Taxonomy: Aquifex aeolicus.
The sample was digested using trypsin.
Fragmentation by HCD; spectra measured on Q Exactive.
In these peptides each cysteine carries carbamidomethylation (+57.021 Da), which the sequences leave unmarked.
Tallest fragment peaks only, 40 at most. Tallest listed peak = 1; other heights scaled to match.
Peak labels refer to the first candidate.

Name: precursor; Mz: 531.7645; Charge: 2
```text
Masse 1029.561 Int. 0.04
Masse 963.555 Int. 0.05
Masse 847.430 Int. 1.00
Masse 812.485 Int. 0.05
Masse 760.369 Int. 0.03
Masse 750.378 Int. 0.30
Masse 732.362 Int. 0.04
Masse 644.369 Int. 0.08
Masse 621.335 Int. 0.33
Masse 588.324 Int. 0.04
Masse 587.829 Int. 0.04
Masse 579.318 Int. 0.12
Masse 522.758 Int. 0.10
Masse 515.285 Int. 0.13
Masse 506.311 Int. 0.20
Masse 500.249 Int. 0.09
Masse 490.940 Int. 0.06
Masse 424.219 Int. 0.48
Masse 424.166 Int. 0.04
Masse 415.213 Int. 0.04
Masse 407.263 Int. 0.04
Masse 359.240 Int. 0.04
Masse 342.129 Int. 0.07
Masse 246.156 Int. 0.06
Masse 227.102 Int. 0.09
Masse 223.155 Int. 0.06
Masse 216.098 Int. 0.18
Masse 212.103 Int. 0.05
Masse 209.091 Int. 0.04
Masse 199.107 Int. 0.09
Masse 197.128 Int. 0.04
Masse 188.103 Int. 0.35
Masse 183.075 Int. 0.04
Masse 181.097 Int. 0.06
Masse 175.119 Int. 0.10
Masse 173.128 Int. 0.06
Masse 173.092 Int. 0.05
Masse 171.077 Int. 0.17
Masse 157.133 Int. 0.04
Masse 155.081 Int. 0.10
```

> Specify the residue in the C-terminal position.
Arginine [R].

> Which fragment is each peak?
175.12 y1 +R, 246.16 y2 +A, 359.24 y3 +I, 506.31 y4 +F, 621.34 y5 +D, 750.38 y6 +E, 847.43 y7 +P, 424.22 y7++, 216.10 b2 +NT, 732.36 y6-H2O, 415.21 y7-H2O++, 188.10 a2, 522.76 precursor-H2O++, 181.10 internal TP-H2O, 199.11 internal TP, 209.09 internal PE-H2O, 227.10 internal PE, 342.13 internal PED

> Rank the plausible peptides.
{"NTPEDFIAR": "99%"}

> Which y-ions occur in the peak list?
y1, y2, y3, y4, y5, y6 and y7.

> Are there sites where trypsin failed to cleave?
No, none.